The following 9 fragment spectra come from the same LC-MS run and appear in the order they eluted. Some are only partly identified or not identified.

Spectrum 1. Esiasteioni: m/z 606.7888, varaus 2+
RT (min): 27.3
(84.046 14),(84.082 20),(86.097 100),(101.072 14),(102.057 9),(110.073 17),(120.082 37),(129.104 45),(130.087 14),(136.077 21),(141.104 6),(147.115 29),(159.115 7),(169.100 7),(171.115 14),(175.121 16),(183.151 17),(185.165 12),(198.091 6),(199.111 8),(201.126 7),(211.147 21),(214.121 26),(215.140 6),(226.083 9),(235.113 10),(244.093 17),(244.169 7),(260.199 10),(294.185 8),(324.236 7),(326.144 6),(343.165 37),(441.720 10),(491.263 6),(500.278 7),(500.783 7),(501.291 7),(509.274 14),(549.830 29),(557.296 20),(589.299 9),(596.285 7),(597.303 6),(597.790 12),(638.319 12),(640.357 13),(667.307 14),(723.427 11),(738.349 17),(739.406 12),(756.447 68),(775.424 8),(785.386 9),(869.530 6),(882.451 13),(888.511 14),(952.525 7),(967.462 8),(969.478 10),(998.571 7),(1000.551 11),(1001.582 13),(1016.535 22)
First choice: QDSPFEGGTFK (99%)
From protein: Ubiquitin-conjugating enzyme E2 N (UBE2N, P61088)
Organism: Homo sapiens
Identified fragments:
(84.046 14) E-H2O immonium,(84.082 20) K-NH3 immonium,(86.097 100) none,(101.072 14) a1,(102.057 9) E immonium,(110.073 17) none,(120.082 37) F immonium,(129.104 45) y1-H2O,(130.087 14) y1-NH3,(136.077 21) none,(141.104 6) none,(147.115 29) y1,(159.115 7) none,(169.100 7) none,(171.115 14) none,(175.121 16) none,(183.151 17) none,(185.165 12) none,(198.091 6) none,(199.111 8) none,(201.126 7) none,(211.147 21) none,(214.121 26) none,(215.140 6) none,(226.083 9) b2-H2O,(235.113 10) none,(244.093 17) b2,(244.169 7) none,(260.199 10) none,(294.185 8) y2,(324.236 7) none,(326.144 6) none,(343.165 37) none,(441.720 10) y8++,(491.263 6) y5-H2O,(500.278 7) none,(500.783 7) none,(501.291 7) none,(509.274 14) y5,(549.830 29) none,(557.296 20) none,(589.299 9) none,(596.285 7) none,(597.303 6) none,(597.790 12) p-H2O++,(638.319 12) y6,(640.357 13) none,(667.307 14) none,(723.427 11) none,(738.349 17) none,(739.406 12) none,(756.447 68) none,(775.424 8) none,(785.386 9) y7,(869.530 6) none,(882.451 13) y8,(888.511 14) none,(952.525 7) none,(967.462 8) none,(969.478 10) y9,(998.571 7) none,(1000.551 11) none,(1001.582 13) none,(1016.535 22) none

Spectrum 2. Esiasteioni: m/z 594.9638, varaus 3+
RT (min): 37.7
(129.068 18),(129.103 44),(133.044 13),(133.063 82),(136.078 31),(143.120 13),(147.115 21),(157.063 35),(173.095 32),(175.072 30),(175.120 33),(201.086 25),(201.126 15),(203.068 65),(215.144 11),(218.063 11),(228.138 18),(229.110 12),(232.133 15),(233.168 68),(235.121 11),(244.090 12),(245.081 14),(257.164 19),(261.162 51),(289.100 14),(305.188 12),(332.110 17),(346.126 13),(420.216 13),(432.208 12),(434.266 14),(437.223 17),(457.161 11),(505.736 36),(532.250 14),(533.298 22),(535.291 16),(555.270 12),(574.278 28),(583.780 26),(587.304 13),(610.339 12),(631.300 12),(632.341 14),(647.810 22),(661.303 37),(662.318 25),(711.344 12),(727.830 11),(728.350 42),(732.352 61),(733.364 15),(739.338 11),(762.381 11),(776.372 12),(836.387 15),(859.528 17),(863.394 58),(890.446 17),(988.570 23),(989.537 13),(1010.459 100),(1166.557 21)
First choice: LFLNEDDKPHNPMVN (60%)
Identified fragments:
(129.068 18) none,(129.103 44) none,(133.044 13) none,(133.063 82) y1,(136.078 31) none,(143.120 13) none,(147.115 21) none,(157.063 35) none,(173.095 32) none,(175.072 30) none,(175.120 33) none,(201.086 25) none,(201.126 15) none,(203.068 65) none,(215.144 11) none,(218.063 11) none,(228.138 18) none,(229.110 12) none,(232.133 15) y2,(233.168 68) a2,(235.121 11) none,(244.090 12) none,(245.081 14) none,(257.164 19) none,(261.162 51) b2,(289.100 14) none,(305.188 12) none,(332.110 17) none,(346.126 13) none,(420.216 13) none,(432.208 12) none,(434.266 14) none,(437.223 17) none,(457.161 11) none,(505.736 36) none,(532.250 14) none,(533.298 22) none,(535.291 16) none,(555.270 12) none,(574.278 28) y5,(583.780 26) y10++,(587.304 13) none,(610.339 12) none,(631.300 12) none,(632.341 14) none,(647.810 22) none,(661.303 37) none,(662.318 25) b11++,(711.344 12) y6,(727.830 11) none,(728.350 42) none,(732.352 61) b6,(733.364 15) none,(739.338 11) none,(762.381 11) none,(776.372 12) b13++,(836.387 15) none,(859.528 17) none,(863.394 58) none,(890.446 17) none,(988.570 23) none,(989.537 13) none,(1010.459 100) none,(1166.557 21) y10

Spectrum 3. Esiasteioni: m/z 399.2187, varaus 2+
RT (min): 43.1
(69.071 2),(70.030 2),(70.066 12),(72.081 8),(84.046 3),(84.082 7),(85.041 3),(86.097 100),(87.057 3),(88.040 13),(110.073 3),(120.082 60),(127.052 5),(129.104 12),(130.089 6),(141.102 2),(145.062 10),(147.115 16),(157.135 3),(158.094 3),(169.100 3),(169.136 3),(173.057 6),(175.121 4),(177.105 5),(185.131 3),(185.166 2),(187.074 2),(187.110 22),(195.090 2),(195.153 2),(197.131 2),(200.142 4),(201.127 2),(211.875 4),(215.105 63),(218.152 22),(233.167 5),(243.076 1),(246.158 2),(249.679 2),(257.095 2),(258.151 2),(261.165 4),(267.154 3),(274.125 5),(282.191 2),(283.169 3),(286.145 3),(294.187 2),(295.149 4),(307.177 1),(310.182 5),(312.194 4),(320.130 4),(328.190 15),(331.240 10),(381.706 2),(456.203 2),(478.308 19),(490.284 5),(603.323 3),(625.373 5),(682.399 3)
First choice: DGFFIAK (99%)
From protein: 28S rRNA (cytosine(4447)-C(5))-methyltransferase (NOP2, P46087)
Organism: Homo sapiens
Identified fragments:
(69.071 2) none,(70.030 2) none,(70.066 12) none,(72.081 8) none,(84.046 3) none,(84.082 7) K-NH3 immonium,(85.041 3) none,(86.097 100) L/I immonium,(87.057 3) none,(88.040 13) a1,(110.073 3) none,(120.082 60) F immonium,(127.052 5) none,(129.104 12) y1-H2O,(130.089 6) y1-NH3,(141.102 2) none,(145.062 10) a2,(147.115 16) y1,(157.135 3) internal IA-CO,(158.094 3) none,(169.100 3) none,(169.136 3) none,(173.057 6) b2,(175.121 4) none,(177.105 5) none,(185.131 3) internal IA,(185.166 2) none,(187.074 2) none,(187.110 22) none,(195.090 2) none,(195.153 2) none,(197.131 2) none,(200.142 4) y2-H2O,(201.127 2) y2-NH3,(211.875 4) none,(215.105 63) none,(218.152 22) y2,(233.167 5) internal FI-CO,(243.076 1) none,(246.158 2) none,(249.679 2) none,(257.095 2) none,(258.151 2) none,(261.165 4) internal FI,(267.154 3) internal FF-CO,(274.125 5) none,(282.191 2) none,(283.169 3) none,(286.145 3) none,(294.187 2) none,(295.149 4) internal FF,(307.177 1) none,(310.182 5) none,(312.194 4) none,(320.130 4) b3,(328.190 15) none,(331.240 10) y3,(381.706 2) none,(456.203 2) none,(478.308 19) y4,(490.284 5) none,(603.323 3) none,(625.373 5) y5,(682.399 3) y6

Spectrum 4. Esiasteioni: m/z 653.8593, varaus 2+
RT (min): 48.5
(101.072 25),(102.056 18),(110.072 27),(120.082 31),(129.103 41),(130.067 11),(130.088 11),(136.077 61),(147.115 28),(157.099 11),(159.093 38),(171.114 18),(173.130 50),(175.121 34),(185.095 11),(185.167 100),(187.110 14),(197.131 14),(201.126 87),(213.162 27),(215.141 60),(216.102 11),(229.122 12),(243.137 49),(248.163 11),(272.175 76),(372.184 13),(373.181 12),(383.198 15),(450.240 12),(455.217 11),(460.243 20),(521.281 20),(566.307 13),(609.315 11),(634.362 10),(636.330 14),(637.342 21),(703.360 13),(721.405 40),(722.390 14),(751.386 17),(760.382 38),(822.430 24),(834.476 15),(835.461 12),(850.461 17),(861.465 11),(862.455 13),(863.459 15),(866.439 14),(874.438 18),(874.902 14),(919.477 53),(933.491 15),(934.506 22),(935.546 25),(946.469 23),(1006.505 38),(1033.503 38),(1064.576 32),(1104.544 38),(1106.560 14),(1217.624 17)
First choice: IEETISIAMATK (99%)
From protein: Golgi SNAP receptor complex member 1 (GOSR1, O95249)
Organism: Homo sapiens
Identified fragments:
(101.072 25) none,(102.056 18) E immonium,(110.072 27) none,(120.082 31) none,(129.103 41) y1-H2O,(130.067 11) none,(130.088 11) y1-NH3,(136.077 61) none,(147.115 28) y1,(157.099 11) none,(159.093 38) none,(171.114 18) none,(173.130 50) none,(175.121 34) none,(185.095 11) none,(185.167 100) none,(187.110 14) none,(197.131 14) none,(201.126 87) none,(213.162 27) none,(215.141 60) a2,(216.102 11) none,(229.122 12) none,(243.137 49) b2,(248.163 11) y2,(272.175 76) none,(372.184 13) b3,(373.181 12) none,(383.198 15) none,(450.240 12) y4,(455.217 11) b4-H2O,(460.243 20) none,(521.281 20) y5,(566.307 13) none,(609.315 11) none,(634.362 10) y6,(636.330 14) none,(637.342 21) none,(703.360 13) none,(721.405 40) y7,(722.390 14) none,(751.386 17) none,(760.382 38) none,(822.430 24) none,(834.476 15) y8,(835.461 12) none,(850.461 17) none,(861.465 11) none,(862.455 13) none,(863.459 15) none,(866.439 14) none,(874.438 18) none,(874.902 14) none,(919.477 53) none,(933.491 15) none,(934.506 22) none,(935.546 25) y9,(946.469 23) none,(1006.505 38) none,(1033.503 38) none,(1064.576 32) y10,(1104.544 38) none,(1106.560 14) none,(1217.624 17) none

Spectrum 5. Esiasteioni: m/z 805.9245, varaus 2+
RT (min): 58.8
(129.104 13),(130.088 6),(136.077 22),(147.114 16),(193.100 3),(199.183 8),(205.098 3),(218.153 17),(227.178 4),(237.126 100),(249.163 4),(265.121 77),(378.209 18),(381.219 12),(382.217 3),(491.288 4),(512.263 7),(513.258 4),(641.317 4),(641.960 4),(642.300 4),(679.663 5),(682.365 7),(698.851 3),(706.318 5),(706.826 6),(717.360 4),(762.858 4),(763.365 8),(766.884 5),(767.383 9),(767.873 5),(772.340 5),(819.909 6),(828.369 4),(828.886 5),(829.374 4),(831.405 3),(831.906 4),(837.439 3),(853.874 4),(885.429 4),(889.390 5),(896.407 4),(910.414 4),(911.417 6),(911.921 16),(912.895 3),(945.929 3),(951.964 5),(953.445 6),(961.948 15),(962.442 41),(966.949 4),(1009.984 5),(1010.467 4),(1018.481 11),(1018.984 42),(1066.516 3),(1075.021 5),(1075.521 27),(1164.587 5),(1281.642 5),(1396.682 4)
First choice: GFLEAQQAFQSVGTK (30%)
Identified fragments:
(129.104 13) y1-H2O,(130.088 6) y1-NH3,(136.077 22) none,(147.114 16) y1,(193.100 3) none,(199.183 8) none,(205.098 3) b2,(218.153 17) none,(227.178 4) none,(237.126 100) none,(249.163 4) none,(265.121 77) none,(378.209 18) none,(381.219 12) none,(382.217 3) none,(491.288 4) y5,(512.263 7) none,(513.258 4) none,(641.317 4) none,(641.960 4) none,(642.300 4) none,(679.663 5) none,(682.365 7) none,(698.851 3) none,(706.318 5) none,(706.826 6) none,(717.360 4) none,(762.858 4) none,(763.365 8) none,(766.884 5) none,(767.383 9) none,(767.873 5) none,(772.340 5) none,(819.909 6) none,(828.369 4) none,(828.886 5) none,(829.374 4) none,(831.405 3) none,(831.906 4) none,(837.439 3) y8,(853.874 4) none,(885.429 4) none,(889.390 5) none,(896.407 4) none,(910.414 4) none,(911.417 6) none,(911.921 16) none,(912.895 3) none,(945.929 3) none,(951.964 5) none,(953.445 6) none,(961.948 15) none,(962.442 41) none,(966.949 4) none,(1009.984 5) none,(1010.467 4) none,(1018.481 11) none,(1018.984 42) none,(1066.516 3) none,(1075.021 5) none,(1075.521 27) none,(1164.587 5) y11,(1281.642 5) none,(1396.682 4) none

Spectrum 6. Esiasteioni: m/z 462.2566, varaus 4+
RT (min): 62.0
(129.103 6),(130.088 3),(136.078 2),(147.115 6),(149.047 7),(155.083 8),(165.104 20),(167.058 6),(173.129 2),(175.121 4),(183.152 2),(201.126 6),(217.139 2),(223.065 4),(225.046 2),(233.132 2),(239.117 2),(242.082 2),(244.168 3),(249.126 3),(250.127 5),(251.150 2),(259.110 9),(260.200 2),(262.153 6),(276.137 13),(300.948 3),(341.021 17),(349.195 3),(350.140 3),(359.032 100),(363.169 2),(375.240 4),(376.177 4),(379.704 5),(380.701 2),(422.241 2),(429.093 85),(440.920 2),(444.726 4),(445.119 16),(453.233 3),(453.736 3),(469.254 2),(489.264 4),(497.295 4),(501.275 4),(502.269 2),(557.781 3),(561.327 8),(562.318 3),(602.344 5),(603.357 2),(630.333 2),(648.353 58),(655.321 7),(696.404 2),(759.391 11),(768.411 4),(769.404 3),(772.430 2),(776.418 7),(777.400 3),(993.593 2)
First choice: THHLLIQC(+57.02)FADHILK (90%)
From protein: Ferrochelatase, mitochondrial (FECH, P22830)
Organism: Homo sapiens
Identified fragments:
(129.103 6) y1-H2O,(130.088 3) y1-NH3,(136.078 2) none,(147.115 6) y1,(149.047 7) none,(155.083 8) none,(165.104 20) none,(167.058 6) none,(173.129 2) none,(175.121 4) none,(183.152 2) none,(201.126 6) none,(217.139 2) none,(223.065 4) none,(225.046 2) none,(233.132 2) none,(239.117 2) b2,(242.082 2) none,(244.168 3) none,(249.126 3) none,(250.127 5) none,(251.150 2) none,(259.110 9) none,(260.200 2) y2,(262.153 6) none,(276.137 13) none,(300.948 3) none,(341.021 17) none,(349.195 3) none,(350.140 3) none,(359.032 100) none,(363.169 2) none,(375.240 4) none,(376.177 4) b3,(379.704 5) none,(380.701 2) none,(422.241 2) b7++,(429.093 85) none,(440.920 2) none,(444.726 4) none,(445.119 16) none,(453.233 3) none,(453.736 3) none,(469.254 2) none,(489.264 4) b4,(497.295 4) none,(501.275 4) none,(502.269 2) b8++,(557.781 3) y9-NH3++,(561.327 8) none,(562.318 3) none,(602.344 5) b5,(603.357 2) none,(630.333 2) none,(648.353 58) none,(655.321 7) none,(696.404 2) y6,(759.391 11) none,(768.411 4) none,(769.404 3) none,(772.430 2) none,(776.418 7) none,(777.400 3) none,(993.593 2) none

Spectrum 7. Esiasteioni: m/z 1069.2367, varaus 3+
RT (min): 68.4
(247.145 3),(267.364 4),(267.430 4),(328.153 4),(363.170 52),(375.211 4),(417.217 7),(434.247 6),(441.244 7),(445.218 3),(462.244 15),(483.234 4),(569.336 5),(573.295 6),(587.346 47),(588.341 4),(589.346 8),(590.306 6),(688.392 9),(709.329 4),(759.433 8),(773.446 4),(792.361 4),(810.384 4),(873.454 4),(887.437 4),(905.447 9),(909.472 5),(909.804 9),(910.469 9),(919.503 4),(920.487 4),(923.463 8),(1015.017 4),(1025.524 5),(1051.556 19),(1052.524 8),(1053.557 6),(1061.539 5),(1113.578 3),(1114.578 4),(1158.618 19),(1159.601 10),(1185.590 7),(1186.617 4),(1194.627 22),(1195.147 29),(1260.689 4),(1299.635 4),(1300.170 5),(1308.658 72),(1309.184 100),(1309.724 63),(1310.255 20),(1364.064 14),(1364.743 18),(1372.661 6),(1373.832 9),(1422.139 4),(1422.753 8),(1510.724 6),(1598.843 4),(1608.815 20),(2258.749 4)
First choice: TNFVQPMPGEGLR(+28.03)PSLPTQAHTTQPTPFK (30%)
Identified fragments:
(247.145 3) none,(267.364 4) none,(267.430 4) none,(328.153 4) none,(363.170 52) b3,(375.211 4) internal FVQ,(417.217 7) none,(434.247 6) a4,(441.244 7) none,(445.218 3) b4-NH3,(462.244 15) b4,(483.234 4) none,(569.336 5) none,(573.295 6) none,(587.346 47) none,(588.341 4) none,(589.346 8) y5,(590.306 6) b5,(688.392 9) none,(709.329 4) none,(759.433 8) none,(773.446 4) none,(792.361 4) none,(810.384 4) none,(873.454 4) none,(887.437 4) none,(905.447 9) none,(909.472 5) none,(909.804 9) none,(910.469 9) none,(919.503 4) y8,(920.487 4) none,(923.463 8) none,(1015.017 4) none,(1025.524 5) none,(1051.556 19) none,(1052.524 8) none,(1053.557 6) none,(1061.539 5) none,(1113.578 3) none,(1114.578 4) none,(1158.618 19) none,(1159.601 10) none,(1185.590 7) none,(1186.617 4) none,(1194.627 22) b22++,(1195.147 29) none,(1260.689 4) none,(1299.635 4) none,(1300.170 5) b24-H2O++,(1308.658 72) none,(1309.184 100) b24++,(1309.724 63) none,(1310.255 20) none,(1364.064 14) none,(1364.743 18) none,(1372.661 6) none,(1373.832 9) none,(1422.139 4) none,(1422.753 8) none,(1510.724 6) none,(1598.843 4) none,(1608.815 20) none,(2258.749 4) none

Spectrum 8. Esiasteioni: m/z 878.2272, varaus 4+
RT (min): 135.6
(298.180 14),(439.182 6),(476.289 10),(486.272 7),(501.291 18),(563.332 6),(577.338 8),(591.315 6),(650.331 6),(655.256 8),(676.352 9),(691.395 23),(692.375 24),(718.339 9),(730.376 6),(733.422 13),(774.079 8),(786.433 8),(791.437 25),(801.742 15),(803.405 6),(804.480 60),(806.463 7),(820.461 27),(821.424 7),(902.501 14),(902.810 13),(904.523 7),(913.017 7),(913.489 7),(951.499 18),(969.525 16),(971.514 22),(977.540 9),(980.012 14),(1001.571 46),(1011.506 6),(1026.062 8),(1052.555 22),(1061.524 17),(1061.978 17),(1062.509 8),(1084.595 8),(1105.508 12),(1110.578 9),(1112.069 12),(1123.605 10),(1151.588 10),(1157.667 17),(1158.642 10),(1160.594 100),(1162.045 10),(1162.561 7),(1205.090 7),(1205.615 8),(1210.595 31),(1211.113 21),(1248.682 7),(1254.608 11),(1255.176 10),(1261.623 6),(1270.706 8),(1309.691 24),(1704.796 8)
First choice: LIQHAQIPPEDSEIITN(+0.98)MAHLGVPIVTDSTLR (75%)
Identified fragments:
(298.180 14) none,(439.182 6) none,(476.289 10) y4,(486.272 7) none,(501.291 18) y9++,(563.332 6) b5,(577.338 8) none,(591.315 6) y5,(650.331 6) none,(655.256 8) none,(676.352 9) none,(691.395 23) b6,(692.375 24) y6,(718.339 9) none,(730.376 6) none,(733.422 13) none,(774.079 8) none,(786.433 8) none,(791.437 25) y7,(801.742 15) none,(803.405 6) none,(804.480 60) b7,(806.463 7) none,(820.461 27) none,(821.424 7) none,(902.501 14) none,(902.810 13) y25+++,(904.523 7) y8,(913.017 7) none,(913.489 7) y17++,(951.499 18) none,(969.525 16) none,(971.514 22) none,(977.540 9) none,(980.012 14) none,(1001.571 46) y9,(1011.506 6) none,(1026.062 8) none,(1052.555 22) y29+++,(1061.524 17) none,(1061.978 17) none,(1062.509 8) none,(1084.595 8) none,(1105.508 12) none,(1110.578 9) none,(1112.069 12) b20-NH3++,(1123.605 10) none,(1151.588 10) none,(1157.667 17) y11,(1158.642 10) none,(1160.594 100) none,(1162.045 10) none,(1162.561 7) none,(1205.090 7) none,(1205.615 8) b22++,(1210.595 31) none,(1211.113 21) none,(1248.682 7) none,(1254.608 11) none,(1255.176 10) b23++,(1261.623 6) none,(1270.706 8) none,(1309.691 24) none,(1704.796 8) none

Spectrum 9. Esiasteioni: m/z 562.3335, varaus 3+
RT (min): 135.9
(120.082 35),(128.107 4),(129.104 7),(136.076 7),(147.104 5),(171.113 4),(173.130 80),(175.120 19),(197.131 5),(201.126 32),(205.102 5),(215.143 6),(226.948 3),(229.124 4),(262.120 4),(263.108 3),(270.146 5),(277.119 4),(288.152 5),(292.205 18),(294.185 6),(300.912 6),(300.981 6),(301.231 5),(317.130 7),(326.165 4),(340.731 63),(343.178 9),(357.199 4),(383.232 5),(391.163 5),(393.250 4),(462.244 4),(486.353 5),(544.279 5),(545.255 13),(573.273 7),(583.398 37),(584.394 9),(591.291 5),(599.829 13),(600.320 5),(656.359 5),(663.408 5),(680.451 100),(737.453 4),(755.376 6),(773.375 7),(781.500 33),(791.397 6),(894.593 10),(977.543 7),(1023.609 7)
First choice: TVSLGGFEITPPVVLR (99%)
From protein: Nucleophosmin (NPM1, P06748)
Organism: Homo sapiens
Identified fragments:
(120.082 35) F immonium,(128.107 4) none,(129.104 7) none,(136.076 7) none,(147.104 5) none,(171.113 4) internal LG,(173.130 80) a2,(175.120 19) y1,(197.131 5) internal PV,(201.126 32) b2,(205.102 5) none,(215.143 6) none,(226.948 3) none,(229.124 4) none,(262.120 4) internal GGF,(263.108 3) none,(270.146 5) b3-H2O,(277.119 4) internal FE,(288.152 5) b3,(292.205 18) y5++,(294.185 6) internal PPV,(300.912 6) none,(300.981 6) none,(301.231 5) none,(317.130 7) none,(326.165 4) none,(340.731 63) y6++,(343.178 9) none,(357.199 4) none,(383.232 5) b4-H2O,(391.163 5) internal GGFE,(393.250 4) internal PPVV,(462.244 4) none,(486.353 5) y4,(544.279 5) none,(545.255 13) none,(573.273 7) none,(583.398 37) y5,(584.394 9) none,(591.291 5) none,(599.829 13) none,(600.320 5) none,(656.359 5) none,(663.408 5) y6-NH3,(680.451 100) y6,(737.453 4) none,(755.376 6) none,(773.375 7) b8-H2O,(781.500 33) y7,(791.397 6) b8,(894.593 10) y8,(977.543 7) none,(1023.609 7) y9

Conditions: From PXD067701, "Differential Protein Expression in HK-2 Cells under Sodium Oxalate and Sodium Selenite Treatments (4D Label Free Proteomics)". Sampled organism(s): Homo sapiens. Recorded for this sample: strain: HK-2; material: cells. For digestion, trypsin was used. The instrument was Q Exactive, and the fragmentation method was HCD.